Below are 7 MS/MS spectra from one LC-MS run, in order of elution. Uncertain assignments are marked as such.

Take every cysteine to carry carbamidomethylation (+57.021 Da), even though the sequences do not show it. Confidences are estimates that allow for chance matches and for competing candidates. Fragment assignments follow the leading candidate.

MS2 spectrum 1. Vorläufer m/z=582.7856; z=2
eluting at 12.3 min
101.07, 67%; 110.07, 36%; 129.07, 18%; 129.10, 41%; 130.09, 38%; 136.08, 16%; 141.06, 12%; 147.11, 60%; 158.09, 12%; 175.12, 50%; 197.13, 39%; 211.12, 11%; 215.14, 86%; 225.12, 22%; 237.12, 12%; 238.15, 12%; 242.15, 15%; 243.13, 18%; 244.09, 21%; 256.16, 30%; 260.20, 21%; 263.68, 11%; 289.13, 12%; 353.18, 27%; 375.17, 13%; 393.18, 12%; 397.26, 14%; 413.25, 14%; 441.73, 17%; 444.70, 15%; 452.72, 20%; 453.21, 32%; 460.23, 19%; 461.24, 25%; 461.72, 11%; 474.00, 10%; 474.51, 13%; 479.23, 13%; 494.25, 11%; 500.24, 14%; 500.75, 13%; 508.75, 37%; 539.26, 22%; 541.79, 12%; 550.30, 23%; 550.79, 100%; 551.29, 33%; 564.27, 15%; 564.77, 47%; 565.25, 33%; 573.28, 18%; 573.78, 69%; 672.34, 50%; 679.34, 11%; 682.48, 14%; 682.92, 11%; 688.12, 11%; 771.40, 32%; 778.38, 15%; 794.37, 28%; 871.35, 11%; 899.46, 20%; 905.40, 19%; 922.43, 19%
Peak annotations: 147.11 (y1), 260.20 (y2), 413.25 (y3), 550.30 (y4), 679.34 (y5), 794.37 (y6), 922.43 (y7), 461.72 (y7++), 243.13 (b2), 129.10 (y1-H2O), 130.09 (y1-NH3), 905.40 (y7-NH3), 452.72 (y7-H2O++), 453.21 (y7-NH3++), 225.12 (b2-H2O), 353.18 (b3-H2O), 215.14 (a2), 573.78 (precursor-H2O++), 101.07 (Imm-Q), 110.07 (Imm-H)
Top candidate: ELQDEHH[Oxidation]LK
Probability correct: 40%
Competing matches: ELQDEH[Oxidation]HLK (confidence 35%)
These differ only in where the modification sits.

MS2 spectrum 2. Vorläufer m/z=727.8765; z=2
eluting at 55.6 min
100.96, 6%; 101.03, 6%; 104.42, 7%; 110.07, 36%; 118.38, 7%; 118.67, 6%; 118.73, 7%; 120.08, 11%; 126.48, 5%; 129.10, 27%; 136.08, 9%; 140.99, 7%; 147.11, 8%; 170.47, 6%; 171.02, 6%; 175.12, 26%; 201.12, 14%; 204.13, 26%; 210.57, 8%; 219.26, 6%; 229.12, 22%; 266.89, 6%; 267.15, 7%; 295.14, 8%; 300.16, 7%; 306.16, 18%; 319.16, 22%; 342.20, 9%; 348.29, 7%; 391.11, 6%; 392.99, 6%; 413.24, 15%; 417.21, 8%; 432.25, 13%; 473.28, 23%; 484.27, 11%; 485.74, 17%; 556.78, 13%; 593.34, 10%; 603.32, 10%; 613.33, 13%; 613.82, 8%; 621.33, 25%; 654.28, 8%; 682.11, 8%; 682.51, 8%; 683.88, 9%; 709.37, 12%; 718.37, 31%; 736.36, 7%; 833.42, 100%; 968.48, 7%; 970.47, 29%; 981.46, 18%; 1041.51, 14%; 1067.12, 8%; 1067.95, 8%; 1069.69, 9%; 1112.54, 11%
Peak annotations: 175.12 (y1), 306.16 (y2), 736.36 (y6), 833.42 (y7), 417.21 (y7++), 970.47 (y8), 485.74 (y8++), 1041.51 (y9), 1112.54 (y10), 556.78 (y10++), 613.33 (y11++), 229.12 (b2), 342.20 (b3), 413.24 (b4), 484.27 (b5), 621.33 (b6), 603.32 (b6-H2O), 201.12 (a2), 593.34 (a6), 718.37 (precursor-H2O++), 110.07 (Imm-H)
Top candidate: EVLAAHPSITEMR via the M+1 peak
Probability correct: 99%
Modifications: none
Calculated monoisotopic mass: 1452.7395 Da
Explained intensity: 54%
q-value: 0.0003

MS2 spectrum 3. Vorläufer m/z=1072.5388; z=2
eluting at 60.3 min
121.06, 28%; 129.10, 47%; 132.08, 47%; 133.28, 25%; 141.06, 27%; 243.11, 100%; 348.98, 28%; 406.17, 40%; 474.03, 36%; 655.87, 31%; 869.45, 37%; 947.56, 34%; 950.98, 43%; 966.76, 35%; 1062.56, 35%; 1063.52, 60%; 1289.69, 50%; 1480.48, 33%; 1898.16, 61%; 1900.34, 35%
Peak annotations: 947.56 (y8), 1062.56 (y9), 1289.69 (y11), 869.45 (y15++), 950.98 (y16++), 243.11 (b2), 406.17 (b3), 129.10 (y1-H2O), 1063.52 (precursor-NH3++)
Top candidate: NQYSFDVNIDSNKTEIKK via the M+1 peak
Probability correct: 90%
Modifications: none
Calculated monoisotopic mass: 2142.0593 Da
Explained intensity: 54%
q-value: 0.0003

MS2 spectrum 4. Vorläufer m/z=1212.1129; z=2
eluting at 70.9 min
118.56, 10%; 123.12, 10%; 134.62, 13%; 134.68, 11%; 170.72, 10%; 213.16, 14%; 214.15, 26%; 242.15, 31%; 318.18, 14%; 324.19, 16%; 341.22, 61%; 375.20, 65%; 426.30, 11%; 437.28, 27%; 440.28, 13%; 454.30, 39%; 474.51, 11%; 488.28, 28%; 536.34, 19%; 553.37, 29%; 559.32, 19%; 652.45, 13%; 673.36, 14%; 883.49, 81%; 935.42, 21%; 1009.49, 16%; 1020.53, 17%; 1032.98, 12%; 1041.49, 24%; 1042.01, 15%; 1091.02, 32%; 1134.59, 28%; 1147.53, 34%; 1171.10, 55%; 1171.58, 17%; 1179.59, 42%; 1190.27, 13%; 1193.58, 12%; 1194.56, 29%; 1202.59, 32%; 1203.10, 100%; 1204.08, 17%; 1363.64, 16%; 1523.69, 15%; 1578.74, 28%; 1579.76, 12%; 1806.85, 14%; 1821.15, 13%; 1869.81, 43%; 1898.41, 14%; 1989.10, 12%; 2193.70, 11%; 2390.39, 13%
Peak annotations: 318.18 (y3), 375.20 (y4), 488.28 (y5), 559.32 (y6), 673.36 (y7), 883.49 (y9), 1134.59 (y11), 1578.74 (y16), 935.42 (y19++), 1041.49 (y21++), 1091.02 (y22++), 242.15 (b2), 341.22 (b3), 454.30 (b4), 553.37 (b5), 1009.49 (y21-CH4SO++), 1032.98 (y21-NH3++), 324.19 (b3-NH3), 437.28 (b4-NH3), 536.34 (b5-NH3), 214.15 (a2), 426.30 (a4), 1202.59 (precursor-H2O++), 1203.10 (precursor-NH3++), 213.16 (internal IV)
Top candidate: QIVLVGSM[Oxidation]GGTNDNHPLNALGNGK via the M+1 peak
Probability correct: 99%
Modifications: oxidation on M8
Calculated monoisotopic mass: 2421.2071 Da
Explained intensity: 61%
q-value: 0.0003

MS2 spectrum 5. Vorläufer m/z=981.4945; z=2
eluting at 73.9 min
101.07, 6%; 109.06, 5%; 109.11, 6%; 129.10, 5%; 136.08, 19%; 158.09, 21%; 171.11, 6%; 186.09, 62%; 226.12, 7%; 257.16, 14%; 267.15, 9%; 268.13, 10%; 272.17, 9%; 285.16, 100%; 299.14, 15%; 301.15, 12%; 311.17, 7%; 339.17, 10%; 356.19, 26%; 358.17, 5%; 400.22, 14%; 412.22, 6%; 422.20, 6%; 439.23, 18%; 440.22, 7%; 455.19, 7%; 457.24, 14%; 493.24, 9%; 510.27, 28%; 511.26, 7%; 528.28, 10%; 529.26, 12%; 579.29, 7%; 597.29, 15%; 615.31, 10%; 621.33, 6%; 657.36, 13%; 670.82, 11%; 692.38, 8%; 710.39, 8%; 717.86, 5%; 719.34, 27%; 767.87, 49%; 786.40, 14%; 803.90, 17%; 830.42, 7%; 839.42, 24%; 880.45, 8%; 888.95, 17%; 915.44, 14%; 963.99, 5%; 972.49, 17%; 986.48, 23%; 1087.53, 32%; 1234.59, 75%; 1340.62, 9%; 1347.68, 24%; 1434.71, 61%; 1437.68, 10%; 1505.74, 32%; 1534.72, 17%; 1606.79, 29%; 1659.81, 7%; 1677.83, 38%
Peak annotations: 301.15 (y3), 400.22 (y4), 529.26 (y5), 657.36 (y6), 786.40 (y7), 915.44 (y8), 986.48 (y9), 1087.53 (y10), 1234.59 (y11), 1347.68 (y12), 1434.71 (y13), 717.86 (y13++), 1505.74 (y14), 1606.79 (y15), 803.90 (y15++), 1677.83 (y16), 839.42 (y16++), 888.95 (y17++), 186.09 (b2), 285.16 (b3), 356.19 (b4), 457.24 (b5), 528.28 (b6), 615.31 (b7), 129.10 (y1-H2O), 1659.81 (y16-H2O), 880.45 (y17-NH3++), 267.15 (b3-H2O), 268.13 (b3-NH3), 339.17 (b4-NH3), 439.23 (b5-H2O), 510.27 (b6-H2O), 511.26 (b6-NH3), 597.29 (b7-H2O), 710.39 (b8-H2O), 158.09 (a2), 257.16 (a3), 972.49 (precursor-H2O++), 171.11 (internal AV)
Top candidate: NAVATASIFTAEEKEVN[Ammonia-loss]GK
Probability correct: 70%

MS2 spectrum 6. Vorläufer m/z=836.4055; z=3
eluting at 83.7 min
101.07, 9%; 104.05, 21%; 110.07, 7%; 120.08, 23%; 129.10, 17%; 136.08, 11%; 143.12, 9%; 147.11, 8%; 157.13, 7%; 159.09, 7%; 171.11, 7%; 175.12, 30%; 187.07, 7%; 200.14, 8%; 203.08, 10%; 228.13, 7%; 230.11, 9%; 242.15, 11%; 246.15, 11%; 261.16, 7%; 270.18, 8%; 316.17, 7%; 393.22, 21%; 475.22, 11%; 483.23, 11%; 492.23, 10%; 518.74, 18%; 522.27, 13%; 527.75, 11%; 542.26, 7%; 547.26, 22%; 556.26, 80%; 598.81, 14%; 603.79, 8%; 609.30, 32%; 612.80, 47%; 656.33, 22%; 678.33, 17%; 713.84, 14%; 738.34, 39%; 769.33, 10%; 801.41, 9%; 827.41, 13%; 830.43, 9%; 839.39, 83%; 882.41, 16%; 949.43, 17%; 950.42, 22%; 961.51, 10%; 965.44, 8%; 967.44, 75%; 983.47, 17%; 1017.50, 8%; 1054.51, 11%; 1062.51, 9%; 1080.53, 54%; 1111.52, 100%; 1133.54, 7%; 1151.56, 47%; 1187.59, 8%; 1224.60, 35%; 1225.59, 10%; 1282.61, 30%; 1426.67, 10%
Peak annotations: 175.12 (y1), 246.15 (y2), 393.22 (y3), 522.27 (y4), 609.30 (y5), 738.34 (y6), 839.39 (y7), 967.44 (y8), 1080.53 (y9), 1151.56 (y10), 1282.61 (y11), 769.33 (b7), 882.41 (b8), 983.47 (b9), 492.23 (b9++), 527.75 (b10++), 1111.52 (b11), 556.26 (b11++), 1224.60 (b12), 612.80 (b12++), 678.33 (b13++), 1426.67 (b14), 713.84 (b14++), 949.43 (y8-H2O), 950.42 (y8-NH3), 475.22 (y8-H2O++), 1062.51 (y9-H2O), 965.44 (b9-H2O), 483.23 (b9-H2O++), 518.74 (b10-H2O++), 547.26 (b11-H2O++), 603.79 (b12-H2O++), 143.12 (internal GI-CO), 171.11 (internal GI), 203.08 (internal MA), 230.11 (internal TQ), 242.15 (internal QL), 316.17 (internal IMA), 101.07 (Imm-Q), 104.05 (Imm-M), 110.07 (Imm-H), 120.08 (Imm-F)
Top candidate: SAHPM[Oxidation]TQLTAGIMALQTESEFAR via the M+1 peak
Probability correct: 90%
Competing matches: SAH[Oxidation]PMTQLTAGIMALQTESEFAR via the M+1 peak (confidence 5%)
These differ only in where the modification sits.
Modifications: oxidation on M5
Calculated monoisotopic mass: 2505.1992 Da
Explained intensity: 83%
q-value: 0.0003

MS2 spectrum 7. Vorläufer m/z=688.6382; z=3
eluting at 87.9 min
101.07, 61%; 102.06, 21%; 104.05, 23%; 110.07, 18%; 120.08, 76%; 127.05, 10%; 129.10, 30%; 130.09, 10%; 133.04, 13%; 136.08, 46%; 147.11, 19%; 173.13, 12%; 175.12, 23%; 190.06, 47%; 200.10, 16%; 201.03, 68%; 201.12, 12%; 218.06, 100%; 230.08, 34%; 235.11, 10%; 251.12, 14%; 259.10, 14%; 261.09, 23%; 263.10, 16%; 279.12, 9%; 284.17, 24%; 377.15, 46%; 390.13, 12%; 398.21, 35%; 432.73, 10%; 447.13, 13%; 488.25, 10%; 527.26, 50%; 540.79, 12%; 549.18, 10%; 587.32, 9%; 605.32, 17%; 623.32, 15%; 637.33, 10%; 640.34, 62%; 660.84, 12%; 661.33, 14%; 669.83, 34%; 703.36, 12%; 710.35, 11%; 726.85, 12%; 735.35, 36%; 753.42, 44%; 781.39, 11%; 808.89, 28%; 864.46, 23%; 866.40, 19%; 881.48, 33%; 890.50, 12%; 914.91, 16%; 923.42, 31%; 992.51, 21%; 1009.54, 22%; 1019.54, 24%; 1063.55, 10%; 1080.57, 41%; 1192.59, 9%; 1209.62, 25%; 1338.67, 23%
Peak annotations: 147.11 (y1), 284.17 (y2), 398.21 (y3), 527.26 (y4), 640.34 (y5), 753.42 (y6), 881.48 (y7), 1009.54 (y8), 1080.57 (y9), 540.79 (y9++), 1209.62 (y10), 605.32 (y10++), 1338.67 (y11), 669.83 (y11++), 735.35 (y12++), 808.89 (y13++), 866.40 (y14++), 923.42 (y15++), 218.06 (b2), 447.13 (b4), 129.10 (y1-H2O), 130.09 (y1-NH3), 623.32 (y5-NH3), 864.46 (y7-NH3), 432.73 (y7-NH3++), 992.51 (y8-NH3), 1063.55 (y9-NH3), 1192.59 (y10-NH3), 660.84 (y11-H2O++), 726.85 (y12-NH3++), 914.91 (y15-NH3++), 190.06 (a2), 200.10 (internal AQ), 230.08 (internal ND), 235.11 (internal DF-CO), 251.12 (internal FM-CO), 261.09 (internal ME), 263.10 (internal DF), 279.12 (internal FM), 377.15 (internal NDF), 390.13 (internal MEE), 101.07 (Imm-Q), 102.06 (Imm-E), 104.05 (Imm-M), 110.07 (Imm-H), 120.08 (Imm-F), 133.04 (Imm-C(cam)), 661.33 (y11-H2O++ isotope)
Top candidate: GCNDFMEEAQQLLENHK via the M+1 peak
Probability correct: 99%
Modifications: only the fixed ones
Calculated monoisotopic mass: 2061.8884 Da
Explained intensity: 81%
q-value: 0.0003

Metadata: Taxonomy: Marchantia polymorpha. The sample: run type: fraction series; material: thallus with rhizoids; pooled conditions: Tak-1, Tak-2, Mpfer-1, Mpmri-1; extract: strong cation exchange fractionation; fraction: SCX fraction 8. Protein cleavage by trypsin. MS2 spectra: HCD, acquired on Q Exactive Plus.